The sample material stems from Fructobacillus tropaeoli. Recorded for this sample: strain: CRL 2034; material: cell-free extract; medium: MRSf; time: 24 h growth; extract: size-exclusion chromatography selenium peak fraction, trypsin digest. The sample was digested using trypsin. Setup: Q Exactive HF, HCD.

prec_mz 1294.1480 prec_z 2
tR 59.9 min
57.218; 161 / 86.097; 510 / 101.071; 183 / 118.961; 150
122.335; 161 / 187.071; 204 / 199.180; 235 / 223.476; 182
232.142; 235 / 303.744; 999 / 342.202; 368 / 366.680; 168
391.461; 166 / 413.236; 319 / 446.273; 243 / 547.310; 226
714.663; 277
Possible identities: {"ILDAQLSEHQAEGWLEGYTLTGR": "60%", "something unlisted": "40%"}
Neutral mass: 2586.281 Da
Matched peaks: 86.097 -> imm L/I, 342.202 -> b3, 413.236 -> b4, 446.273 -> y4, 232.142 -> y2, 199.180 -> a2, 547.310 -> y5, 187.071 -> int. DA, 101.071 -> imm Q